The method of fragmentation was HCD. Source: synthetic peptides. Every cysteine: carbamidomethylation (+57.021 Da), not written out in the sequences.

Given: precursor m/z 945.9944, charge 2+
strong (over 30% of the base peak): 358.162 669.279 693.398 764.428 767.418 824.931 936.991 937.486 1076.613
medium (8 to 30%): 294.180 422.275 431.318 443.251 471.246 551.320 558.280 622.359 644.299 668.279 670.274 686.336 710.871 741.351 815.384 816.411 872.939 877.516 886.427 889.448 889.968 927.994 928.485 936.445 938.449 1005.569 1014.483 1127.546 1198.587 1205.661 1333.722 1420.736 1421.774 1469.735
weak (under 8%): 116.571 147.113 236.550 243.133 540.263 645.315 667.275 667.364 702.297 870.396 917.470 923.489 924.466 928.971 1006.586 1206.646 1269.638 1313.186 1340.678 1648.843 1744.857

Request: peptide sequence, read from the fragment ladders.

For the precursor at m/z 945.9944 in charge state 2+, the neutral mass is 1889.974 Da.

y-ion series, C-terminus onward, starting at 19.018 (water plus a proton):
y1 147.113: +128.095 = K
y2 294.180: +147.067 = F
y3 422.275: +128.095 = K
y4 551.320: +129.045 = E
y5 622.359: +71.039 = A
y6 693.398: +71.039 = A
y7 764.428: +71.030 = A
y8 877.516: +113.088 = L/I
y9 1005.569: +128.053 = Q
y10 1076.613: +71.044 = A
y11 1205.661: +129.048 = E
y12 1333.722: +128.061 = Q
y13 1420.736: +87.014 = S
y15 1648.843: +228.107 = a gap, perhaps D + L/I, or E + V, or M + P
Gap between the last y ion and the whole peptide (MH+): 242.14 = a gap, perhaps E + L/I, or K + N

b ions read from the N-terminal end; the starting point is a proton (1.007):
b2 243.133: +242.126 = a gap, perhaps E + L/I, or K + N
b3 358.162: +115.029 = D
b4 471.246: +113.084 = L/I
b5 558.280: +87.034 = S
b6 686.336: +128.056 = Q
b7 815.384: +129.048 = E
b8 886.427: +71.043 = A
b9 1014.483: +128.056 = Q
b11 1198.587: +184.104 = a gap, perhaps A + L/I, or P + S
b12 1269.638: +71.051 = A
b13 1340.678: +71.040 = A
b14 1469.735: +129.057 = E
From the final b ion to the whole peptide (MH+ minus water): 403.24 = an unresolved gap

Result: [242.126]DLSQEAQLAAAEKFK, incomplete where a mass is shown. L stands for leucine or isoleucine, which have the same mass.

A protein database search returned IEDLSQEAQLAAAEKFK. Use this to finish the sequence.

The gap of 242.126 is IE, calculated 242.127.
Peptide mass: 1889.973 Da (calculated).

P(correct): 99%
Assigned peaks: 147.113 y1, 243.133 b2, 294.180 y2, 358.162 b3, 422.275 y3, 443.251 a4, 471.246 b4, 540.263 b5-18, 551.320 y4, 558.280 b5, 622.359 y5, 667.364 y12(2+), 686.336 b6, 693.398 y6, 710.871 y13(2+), 764.428 y7, 767.418 y14(2+), 815.384 b7, 816.411 y15-17(2+), 824.931 y15(2+), 872.939 b16(2+), 877.516 y8, 886.427 b8, 889.448 y16(2+), 936.991 parent-18(2+), 937.486 parent-17(2+), 1005.569 y9, 1014.483 b9, 1076.613 y10, 1127.546 b10, 1198.587 b11, 1205.661 y11, 1269.638 b12, 1333.722 y12, 1340.678 b13, 1420.736 y13, 1469.735 b14, 1648.843 y15, 1744.857 b16